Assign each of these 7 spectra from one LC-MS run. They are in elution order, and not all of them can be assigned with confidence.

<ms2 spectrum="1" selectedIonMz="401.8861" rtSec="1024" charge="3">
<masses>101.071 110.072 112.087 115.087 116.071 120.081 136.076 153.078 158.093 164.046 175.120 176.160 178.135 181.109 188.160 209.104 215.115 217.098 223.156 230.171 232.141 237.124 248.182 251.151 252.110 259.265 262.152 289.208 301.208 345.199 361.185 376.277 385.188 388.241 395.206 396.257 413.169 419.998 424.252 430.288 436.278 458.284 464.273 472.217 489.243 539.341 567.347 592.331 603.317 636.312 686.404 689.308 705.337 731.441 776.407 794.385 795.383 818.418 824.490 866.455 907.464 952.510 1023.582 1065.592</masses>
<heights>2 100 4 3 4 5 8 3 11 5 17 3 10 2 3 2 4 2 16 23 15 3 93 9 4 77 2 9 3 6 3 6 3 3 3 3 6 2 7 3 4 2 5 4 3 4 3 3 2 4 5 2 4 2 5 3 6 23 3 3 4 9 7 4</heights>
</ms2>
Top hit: [TMT6plex]-HLSFQEGR isolated at M+1
Confidence: very high
PTMs: a TMT 6/10/11-plex tag on the N-terminus
Molecular formula: C50[13C]4H84N15[15N]O15
Monoisotopic mass: 1201.6407 Da
Protein: Rqc2 homolog RqcH (rqcH, O34693)
Protein positions: 184-191
Organism: Bacillus subtilis
Annotated peaks:
* 101.071 = immonium Q
* 110.072 = immonium H
* 112.087 = immonium R-NH3
* 120.081 = immonium F
* 158.093 = y1-NH3
* 175.120 = y1
* 215.115 = y2-NH3
* 230.171 = whole tag
* 232.141 = y2
* 361.185 = y3
* 472.217 = y4-NH3
* 489.243 = y4
* 567.347 = b3
* 636.312 = y5
* 705.337 = y6-H2O
* 818.418 = y7-H2O

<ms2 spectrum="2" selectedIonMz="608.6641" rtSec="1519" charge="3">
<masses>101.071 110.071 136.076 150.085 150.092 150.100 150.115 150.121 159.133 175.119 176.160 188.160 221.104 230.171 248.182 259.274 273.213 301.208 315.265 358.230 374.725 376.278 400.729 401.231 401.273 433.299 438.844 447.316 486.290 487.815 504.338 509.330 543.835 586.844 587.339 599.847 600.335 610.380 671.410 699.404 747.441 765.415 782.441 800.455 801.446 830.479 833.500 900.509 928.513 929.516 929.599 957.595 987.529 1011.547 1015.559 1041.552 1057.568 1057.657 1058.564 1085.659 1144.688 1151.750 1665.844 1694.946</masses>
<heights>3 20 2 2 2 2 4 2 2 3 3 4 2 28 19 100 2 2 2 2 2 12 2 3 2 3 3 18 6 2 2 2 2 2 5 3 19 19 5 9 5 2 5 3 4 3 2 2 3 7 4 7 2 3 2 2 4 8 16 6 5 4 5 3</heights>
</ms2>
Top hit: [TMT6plex]-AGQNVTQM[Oxidation]HYAK[TMT6plex] isolated at M+2
Confidence: very high
PTMs: a TMT 6/10/11-plex tag on the N-terminus, oxidation on M8 and a TMT 6/10/11-plex tag on K12
Molecular formula: C73[13C]8H130N20[15N]2O23S
Monoisotopic mass: 1820.9609 Da
Protein: Phosphomethylpyrimidine synthase (thiC, P45740)
Protein positions: 128-139
Organism: Bacillus subtilis
Annotated peaks:
* 101.071 = immonium Q
* 110.071 = immonium H
* 136.076 = immonium Y
* 230.171 = whole tag
* 273.213 = a1
* 301.208 = b1
* 358.230 = b2
* 376.278 = y1
* 447.316 = y2
* 486.290 = b3
* 600.335 = b4
* 610.380 = y3
* 671.410 = a5
* 699.404 = b5
* 747.441 = y4
* 782.441 = b6-H2O
* 800.455 = b6
* 830.479 = y5-CH4SO
* 928.513 = b7
* 929.516 = b7 13C
* 1011.547 = b8-CH4SO

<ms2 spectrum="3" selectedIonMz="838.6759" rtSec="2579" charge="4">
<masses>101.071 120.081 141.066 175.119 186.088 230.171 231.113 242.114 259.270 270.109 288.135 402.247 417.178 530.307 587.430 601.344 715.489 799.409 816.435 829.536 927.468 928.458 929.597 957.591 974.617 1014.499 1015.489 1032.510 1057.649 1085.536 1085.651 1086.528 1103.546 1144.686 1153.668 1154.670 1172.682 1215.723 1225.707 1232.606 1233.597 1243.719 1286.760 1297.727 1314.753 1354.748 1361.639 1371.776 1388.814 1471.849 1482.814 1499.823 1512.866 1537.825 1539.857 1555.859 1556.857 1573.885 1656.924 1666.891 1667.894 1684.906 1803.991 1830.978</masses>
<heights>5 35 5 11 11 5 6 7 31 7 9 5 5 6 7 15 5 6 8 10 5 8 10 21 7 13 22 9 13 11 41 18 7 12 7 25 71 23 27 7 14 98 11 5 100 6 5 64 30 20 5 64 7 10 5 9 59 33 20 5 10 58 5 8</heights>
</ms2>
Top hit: unassigned

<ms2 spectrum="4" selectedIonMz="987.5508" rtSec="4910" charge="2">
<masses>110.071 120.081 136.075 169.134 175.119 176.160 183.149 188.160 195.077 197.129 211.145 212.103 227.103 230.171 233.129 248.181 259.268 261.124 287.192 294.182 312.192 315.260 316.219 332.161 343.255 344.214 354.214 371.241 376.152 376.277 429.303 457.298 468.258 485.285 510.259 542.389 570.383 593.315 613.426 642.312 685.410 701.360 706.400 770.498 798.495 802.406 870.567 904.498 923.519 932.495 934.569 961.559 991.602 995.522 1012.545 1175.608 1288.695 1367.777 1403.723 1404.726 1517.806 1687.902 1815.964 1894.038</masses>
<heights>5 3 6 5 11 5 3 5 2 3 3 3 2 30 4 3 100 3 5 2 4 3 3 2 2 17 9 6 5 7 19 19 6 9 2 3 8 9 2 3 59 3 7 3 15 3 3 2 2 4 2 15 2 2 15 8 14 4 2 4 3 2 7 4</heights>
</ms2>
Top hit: [TMT6plex]-GGIIDIYPLTSENPVR isolated at M+1
Confidence: very high
PTMs: a TMT 6/10/11-plex tag on the N-terminus
Molecular formula: C86[13C]4H146N21[15N]O27
Monoisotopic mass: 1972.0832 Da
Protein: Transcription-repair-coupling factor (mfd, P37474)
Protein positions: 178-193
Organism: Bacillus subtilis
Annotated peaks:
* 136.075 = immonium Y
* 169.134 = int PV-CO
* 175.119 = y1
* 183.149 = int PL-CO
* 197.129 = int PV
* 211.145 = int PL
* 212.103 = int NP
* 230.171 = whole tag
* 233.129 = int YP-CO
* 261.124 = int YP
* 287.192 = b1
* 294.182 = int PLT-H2O
* 312.192 = int PLT
* 316.219 = a2
* 344.214 = b2
* 354.214 = y3-NH3
* 371.241 = y3
* 429.303 = a3
* 457.298 = b3
* 468.258 = y4-NH3
* 485.285 = y4
* 542.389 = a4
* 570.383 = b4
* 642.312 = int PLTSEN
* 685.410 = b5
* 701.360 = y6
* 770.498 = a6
* 798.495 = b6
* 802.406 = y7
* 961.559 = b7
* 995.522 = y9-NH3
* 1012.545 = y9
* 1175.608 = y10
* 1288.695 = y11
* 1403.723 = y12
* 1404.726 = y12 13C

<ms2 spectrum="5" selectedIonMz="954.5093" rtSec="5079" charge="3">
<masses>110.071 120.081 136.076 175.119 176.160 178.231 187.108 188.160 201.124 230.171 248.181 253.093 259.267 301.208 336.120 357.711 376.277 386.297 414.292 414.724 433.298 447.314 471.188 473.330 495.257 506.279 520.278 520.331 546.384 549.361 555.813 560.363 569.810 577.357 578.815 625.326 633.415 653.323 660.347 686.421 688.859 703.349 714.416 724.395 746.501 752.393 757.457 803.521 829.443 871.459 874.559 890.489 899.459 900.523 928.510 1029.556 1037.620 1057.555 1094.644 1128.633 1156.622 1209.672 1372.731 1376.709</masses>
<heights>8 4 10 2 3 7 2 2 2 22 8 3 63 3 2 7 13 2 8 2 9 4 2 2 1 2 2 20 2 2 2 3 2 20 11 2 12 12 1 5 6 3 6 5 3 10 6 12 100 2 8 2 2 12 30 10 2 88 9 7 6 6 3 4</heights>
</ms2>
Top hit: [TMT6plex]-AIYHDVEVYGIYN[Deamidated]GYAGLISGK[TMT6plex]
Confidence: high
PTMs: a TMT 6/10/11-plex tag on the N-terminus, deamidation on N13 and a TMT 6/10/11-plex tag on K22
Molecular formula: C128[13C]8H203N27[15N]2O38
Monoisotopic mass: 2860.5053 Da
Protein: ATP-dependent 6-phosphofructokinase (pfkA, O34529)
Protein positions: 27-48
Organism: Bacillus subtilis
Annotated peaks:
* 110.071 = immonium H
* 136.076 = immonium Y
* 201.124 = int IS
* 230.171 = whole tag
* 253.093 = int HD
* 301.208 = b1
* 336.120 = int YN[Deamidated]G
* 357.711 = b4²⁺
* 376.277 = y1
* 386.297 = a2
* 414.292 = b2
* 433.298 = y2
* 520.278 = b7-H2O²⁺
* 520.331 = y3
* 549.361 = a3
* 569.810 = b8-H2O²⁺
* 577.357 = b3
* 578.815 = b8²⁺
* 633.415 = y4
* 660.347 = b9²⁺
* 686.421 = a4
* 688.859 = b10²⁺
* 714.416 = b4
* 746.501 = y5
* 803.521 = y6
* 829.443 = b5
* 874.559 = y7
* 928.510 = b6
* 1029.556 = a7
* 1037.620 = y8
* 1057.555 = b7
* 1094.644 = y9
* 1128.633 = a8
* 1156.622 = b8
* 1209.672 = y10
* 1372.731 = y11
* 1376.709 = b10

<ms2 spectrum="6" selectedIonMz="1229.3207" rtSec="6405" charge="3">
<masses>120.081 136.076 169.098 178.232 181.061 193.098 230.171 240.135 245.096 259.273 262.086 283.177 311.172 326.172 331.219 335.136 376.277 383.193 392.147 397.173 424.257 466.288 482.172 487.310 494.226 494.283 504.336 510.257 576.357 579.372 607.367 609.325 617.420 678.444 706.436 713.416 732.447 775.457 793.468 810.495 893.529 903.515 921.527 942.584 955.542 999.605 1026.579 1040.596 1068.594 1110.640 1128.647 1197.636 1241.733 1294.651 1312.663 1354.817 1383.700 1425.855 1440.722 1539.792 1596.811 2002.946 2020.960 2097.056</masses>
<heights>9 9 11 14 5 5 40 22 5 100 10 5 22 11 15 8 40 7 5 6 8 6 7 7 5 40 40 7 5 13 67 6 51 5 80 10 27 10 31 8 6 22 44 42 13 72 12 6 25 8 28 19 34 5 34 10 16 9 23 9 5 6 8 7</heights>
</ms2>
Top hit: [TMT6plex]-TYIVSQFEDAGVGYNM[Oxidation]PAAAILEGPLDIQK[TMT6plex] isolated at M+1
Confidence: very high
PTMs: a TMT 6/10/11-plex tag on the N-terminus, oxidation on M16 and a TMT 6/10/11-plex tag on K30
Molecular formula: C161[13C]8H264N36[15N]2O51S
Monoisotopic mass: 3683.9162 Da
Protein: Surfactin synthase subunit 1 (srfAA, P27206)
Protein positions: 1071-1100
Organism: Bacillus subtilis
Annotated peaks:
* 120.081 = immonium F
* 136.076 = immonium Y
* 169.098 = int PA
* 230.171 = whole tag
* 240.135 = int PAA
* 245.096 = int M[Oxidation]P
* 262.086 = int NM[Oxidation]
* 311.172 = int PAAA
* 326.172 = int PLD
* 331.219 = b1
* 335.136 = int GYN
* 376.277 = y1
* 383.193 = int GPLD
* 392.147 = int FED
* 424.257 = int PAAAI
* 466.288 = a2
* 482.172 = int GYNM[Oxidation]
* 487.310 = y2-NH3
* 494.283 = b2
* 504.336 = y2
* 579.372 = a3
* 607.367 = b3
* 617.420 = y3
* 678.444 = a4
* 706.436 = b4
* 732.447 = y4
* 775.457 = b5-H2O
* 793.468 = b5
* 893.529 = a6
* 903.515 = b6-H2O
* 921.527 = b6
* 942.584 = y6
* 999.605 = y7
* 1040.596 = a7
* 1068.594 = b7
* 1110.640 = y8-H2O
* 1128.647 = y8
* 1197.636 = b8
* 1241.733 = y9
* 1294.651 = b9-H2O
* 1312.663 = b9
* 1354.817 = y10
* 1383.700 = b10
* 1425.855 = y11
* 1440.722 = b11
* 1539.792 = b12
* 1596.811 = b13
* 2002.946 = b16-H2O
* 2020.960 = b16

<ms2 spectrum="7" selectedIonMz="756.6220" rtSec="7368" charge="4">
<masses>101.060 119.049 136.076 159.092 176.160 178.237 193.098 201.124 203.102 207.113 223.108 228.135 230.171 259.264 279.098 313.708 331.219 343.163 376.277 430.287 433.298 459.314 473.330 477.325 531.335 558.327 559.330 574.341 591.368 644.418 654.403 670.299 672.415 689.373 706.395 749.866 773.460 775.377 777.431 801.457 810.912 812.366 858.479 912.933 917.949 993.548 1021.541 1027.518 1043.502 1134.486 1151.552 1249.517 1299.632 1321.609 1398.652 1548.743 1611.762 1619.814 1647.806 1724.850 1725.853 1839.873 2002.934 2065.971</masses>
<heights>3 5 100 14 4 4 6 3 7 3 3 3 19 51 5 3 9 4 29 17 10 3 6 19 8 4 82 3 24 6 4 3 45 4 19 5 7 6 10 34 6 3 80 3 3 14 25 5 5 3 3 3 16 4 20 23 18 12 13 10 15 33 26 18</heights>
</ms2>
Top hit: unassigned

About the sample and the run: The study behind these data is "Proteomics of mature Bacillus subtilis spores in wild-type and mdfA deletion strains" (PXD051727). Sample source (organism): Bacillus subtilis PY79. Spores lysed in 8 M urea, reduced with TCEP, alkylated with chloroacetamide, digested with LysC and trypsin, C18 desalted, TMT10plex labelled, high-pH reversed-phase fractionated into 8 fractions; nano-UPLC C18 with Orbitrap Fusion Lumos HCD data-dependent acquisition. Experimental condition: strain: PY79; material: mature spores; extract: high pH reversed-phase peptide fraction; fraction: 4. The peptides come from proteins digested with trypsin.